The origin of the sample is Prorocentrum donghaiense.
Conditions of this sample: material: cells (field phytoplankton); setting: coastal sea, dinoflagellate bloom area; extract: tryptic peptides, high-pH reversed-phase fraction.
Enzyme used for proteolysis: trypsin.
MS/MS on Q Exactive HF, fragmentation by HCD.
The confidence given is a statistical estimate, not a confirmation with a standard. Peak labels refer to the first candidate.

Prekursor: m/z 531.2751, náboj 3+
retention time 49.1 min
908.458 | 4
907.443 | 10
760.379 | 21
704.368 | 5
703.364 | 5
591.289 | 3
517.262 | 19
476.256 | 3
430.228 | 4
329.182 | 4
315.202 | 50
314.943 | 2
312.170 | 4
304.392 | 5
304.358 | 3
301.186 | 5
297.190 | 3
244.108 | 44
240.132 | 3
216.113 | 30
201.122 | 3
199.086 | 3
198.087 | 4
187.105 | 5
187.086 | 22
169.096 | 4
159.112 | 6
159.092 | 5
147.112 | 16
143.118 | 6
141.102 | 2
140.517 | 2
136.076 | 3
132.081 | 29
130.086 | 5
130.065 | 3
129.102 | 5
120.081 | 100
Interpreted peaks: {"imm F": 120.081, "y(1)-H2O": 129.102, "y(1)-NH3": 130.086, "int PA-CO": 141.102, "y(1)": 147.112, "imm W": 159.092, "int SV-CO": 159.112, "int PA": 169.096, "int SV": 187.105, "y(2)-NH3": 201.122, "a(2)": 216.113, "b(2)": 244.108, "y(3)-H2O": 297.190, "y(3)": 315.202, "int LGTG": 329.182, "y(4)": 430.228, "y(5)": 517.262, "y(7)": 703.364, "y(8)": 760.379, "y(9)": 907.443}
First choice: GWLGTGIFGSVSDPAK
Confidence: very high, 99%
Alternatives: -
Mods: none
Chemical formula: C73H110N18O22
From protein: Uncharacterized protein (PCOR1329_LOCUS16203, A0ABN9R5W7)
Location: 1269-1284